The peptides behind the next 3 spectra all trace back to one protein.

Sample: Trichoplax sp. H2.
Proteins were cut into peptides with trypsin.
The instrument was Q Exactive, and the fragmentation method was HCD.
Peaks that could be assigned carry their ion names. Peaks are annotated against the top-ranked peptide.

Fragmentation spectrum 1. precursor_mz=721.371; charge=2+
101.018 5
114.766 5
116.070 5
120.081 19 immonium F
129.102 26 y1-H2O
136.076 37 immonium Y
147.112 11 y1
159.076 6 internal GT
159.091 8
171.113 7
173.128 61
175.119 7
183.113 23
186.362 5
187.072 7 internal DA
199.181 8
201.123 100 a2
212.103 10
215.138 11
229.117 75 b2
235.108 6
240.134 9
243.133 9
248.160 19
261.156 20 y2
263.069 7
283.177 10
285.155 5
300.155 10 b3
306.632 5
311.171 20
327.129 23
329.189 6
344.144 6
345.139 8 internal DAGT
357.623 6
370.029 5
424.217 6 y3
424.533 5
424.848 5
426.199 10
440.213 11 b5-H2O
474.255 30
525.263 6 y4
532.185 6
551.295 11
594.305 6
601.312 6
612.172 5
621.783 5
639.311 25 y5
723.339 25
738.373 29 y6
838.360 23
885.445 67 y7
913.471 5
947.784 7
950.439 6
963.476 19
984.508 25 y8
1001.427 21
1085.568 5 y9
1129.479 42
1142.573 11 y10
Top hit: LDAGTVFVNTYNK - near certain

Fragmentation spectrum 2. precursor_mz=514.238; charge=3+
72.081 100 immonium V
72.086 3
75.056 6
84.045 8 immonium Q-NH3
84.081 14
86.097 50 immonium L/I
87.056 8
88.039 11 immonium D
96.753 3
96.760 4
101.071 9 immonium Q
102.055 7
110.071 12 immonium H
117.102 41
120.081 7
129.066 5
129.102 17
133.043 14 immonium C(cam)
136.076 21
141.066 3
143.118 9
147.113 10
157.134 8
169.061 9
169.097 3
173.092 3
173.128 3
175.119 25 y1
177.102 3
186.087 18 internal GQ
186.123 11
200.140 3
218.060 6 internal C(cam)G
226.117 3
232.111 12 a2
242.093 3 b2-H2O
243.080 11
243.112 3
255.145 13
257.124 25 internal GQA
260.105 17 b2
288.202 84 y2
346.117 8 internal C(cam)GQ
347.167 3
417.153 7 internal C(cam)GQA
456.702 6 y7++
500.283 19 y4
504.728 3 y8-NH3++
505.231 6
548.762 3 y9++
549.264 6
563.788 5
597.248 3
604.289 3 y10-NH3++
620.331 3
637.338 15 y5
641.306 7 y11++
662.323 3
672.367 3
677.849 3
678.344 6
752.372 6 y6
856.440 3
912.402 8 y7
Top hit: VC(cam)GQAIC(cam)DHPDIR - near certain

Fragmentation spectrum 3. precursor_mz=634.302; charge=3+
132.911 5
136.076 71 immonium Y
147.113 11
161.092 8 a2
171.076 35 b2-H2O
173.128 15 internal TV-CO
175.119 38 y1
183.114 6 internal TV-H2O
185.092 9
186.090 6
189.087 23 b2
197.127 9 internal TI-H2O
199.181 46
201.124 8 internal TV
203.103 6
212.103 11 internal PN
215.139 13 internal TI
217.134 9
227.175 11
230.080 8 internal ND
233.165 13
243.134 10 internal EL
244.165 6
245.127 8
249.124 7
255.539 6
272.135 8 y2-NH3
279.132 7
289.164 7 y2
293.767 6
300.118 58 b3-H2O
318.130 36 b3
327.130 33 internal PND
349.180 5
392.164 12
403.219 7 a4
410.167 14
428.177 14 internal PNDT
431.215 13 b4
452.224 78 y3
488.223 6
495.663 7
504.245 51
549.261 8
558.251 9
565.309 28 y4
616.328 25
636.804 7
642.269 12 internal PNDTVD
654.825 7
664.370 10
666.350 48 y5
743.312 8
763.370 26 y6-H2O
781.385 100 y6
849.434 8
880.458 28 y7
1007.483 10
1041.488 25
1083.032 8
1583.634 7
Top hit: STELYPNDTVDTIYNR - near certain

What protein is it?
10-formyltetrahydrofolate dehydrogenase (TRIADDRAFT_37496, B3RUH8, Trichoplax adhaerens).

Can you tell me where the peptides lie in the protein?
STELYPNDTVDTIYNR (171-186), VCGQAICDHPDIR (650-662), LDAGTVFVNTYNK (871-883).

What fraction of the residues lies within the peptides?
Coverage: 42 of 921 residues, 5%.